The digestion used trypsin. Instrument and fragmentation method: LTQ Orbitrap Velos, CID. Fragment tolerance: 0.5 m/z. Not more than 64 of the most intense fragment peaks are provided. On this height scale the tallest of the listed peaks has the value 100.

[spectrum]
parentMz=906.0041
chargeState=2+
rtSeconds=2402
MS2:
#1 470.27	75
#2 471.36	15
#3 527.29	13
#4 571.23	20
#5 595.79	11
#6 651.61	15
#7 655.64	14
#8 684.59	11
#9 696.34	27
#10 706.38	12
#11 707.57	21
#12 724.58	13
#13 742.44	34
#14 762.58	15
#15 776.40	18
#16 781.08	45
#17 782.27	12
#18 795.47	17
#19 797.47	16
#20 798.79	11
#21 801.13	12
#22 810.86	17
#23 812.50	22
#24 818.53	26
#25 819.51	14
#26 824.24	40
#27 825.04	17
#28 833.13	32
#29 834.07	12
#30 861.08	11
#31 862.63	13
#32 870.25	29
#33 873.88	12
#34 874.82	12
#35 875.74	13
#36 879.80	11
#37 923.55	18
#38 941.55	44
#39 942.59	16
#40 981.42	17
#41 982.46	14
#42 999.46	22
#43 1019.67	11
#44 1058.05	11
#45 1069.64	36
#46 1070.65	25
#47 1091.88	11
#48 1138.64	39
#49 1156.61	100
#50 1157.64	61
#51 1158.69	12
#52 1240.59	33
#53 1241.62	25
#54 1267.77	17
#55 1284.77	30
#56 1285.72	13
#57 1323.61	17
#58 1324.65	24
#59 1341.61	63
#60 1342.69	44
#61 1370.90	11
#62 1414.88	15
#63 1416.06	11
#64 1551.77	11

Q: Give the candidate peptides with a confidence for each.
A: SYFEKSKEQLTPLIK - very high

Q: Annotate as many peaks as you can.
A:
- 470.27: y4+
- 571.23: y5+ +T
- 684.59: y6+ +L
- 812.50: y7+ +Q
- 941.55: y8+ +E
- 1069.64: y9+ +K
- 1156.61: y10+ +S
- 1284.77: y11+ +K
- 707.57: y12++ +E
- 781.08: y13++ +F
- 862.63: y14++ +Y
- 527.29: b4+
- 742.44: b6+ +KS
- 999.46: b8+ +KE
- 1240.59: b10+ +QL
- 1341.61: b11+ +T
- 1551.77: b13+ +PL
- 776.40: b13++
- 833.13: b14++ +I
- 795.47: y7-NH3+
- 923.55: y8-H2O+
- 1267.77: y11-NH3+
- 981.42: b8-H2O+
- 1323.61: b11-H2O+
- 1324.65: b11-NH3+
- 471.36: y4+ iso1
- 942.59: y8+ iso1
- 1070.65: y9+ iso1
- 1157.64: y10+ iso1
- 1241.62: b10+ iso1
- 1285.72: y11+ iso1
- 1342.69: b11+ iso1

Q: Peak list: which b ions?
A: b4, b6, b8, b10, b11, b13 and b14.

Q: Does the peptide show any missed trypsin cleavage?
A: Yes; the enzyme missed 2, after K5 and K7.